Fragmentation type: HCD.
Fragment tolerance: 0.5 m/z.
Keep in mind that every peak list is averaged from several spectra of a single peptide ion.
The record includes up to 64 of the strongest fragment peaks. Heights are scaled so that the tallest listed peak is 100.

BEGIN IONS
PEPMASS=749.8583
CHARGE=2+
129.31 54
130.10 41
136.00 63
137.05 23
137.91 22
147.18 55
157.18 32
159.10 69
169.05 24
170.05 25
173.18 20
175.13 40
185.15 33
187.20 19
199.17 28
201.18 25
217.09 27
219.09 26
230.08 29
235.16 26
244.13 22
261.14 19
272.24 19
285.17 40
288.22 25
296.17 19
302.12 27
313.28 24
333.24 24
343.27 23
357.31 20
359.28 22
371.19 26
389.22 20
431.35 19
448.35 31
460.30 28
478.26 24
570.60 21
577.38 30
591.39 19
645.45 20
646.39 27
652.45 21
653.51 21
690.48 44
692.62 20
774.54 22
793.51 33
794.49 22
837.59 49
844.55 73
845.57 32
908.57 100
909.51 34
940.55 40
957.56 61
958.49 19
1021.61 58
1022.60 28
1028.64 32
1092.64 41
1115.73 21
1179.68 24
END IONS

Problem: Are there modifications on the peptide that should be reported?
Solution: Reportable modification: yes; oxidation on M8.

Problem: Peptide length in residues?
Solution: It has 14 residues.

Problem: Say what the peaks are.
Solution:
147.18,y(1)
173.18,b(2)
302.12,b(3)-H2O
333.24,y(3)
389.22,b(4)-H2O
431.35,y(4)-NH3
448.35,y(4)
460.30,b(5)-H2O
478.26,b(5)
577.38,y(5)
591.39,b(6)
690.48,y(6)
837.59,y(7)
908.57,y(8)
909.51,y(8) isotope
1021.61,y(9)
1022.60,y(9) isotope
1092.64,y(10)
1179.68,y(11)

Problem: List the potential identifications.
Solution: GDFSALAM[Oxidation]LEDSVK [99%]

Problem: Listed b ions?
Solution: b2, b5 and b6.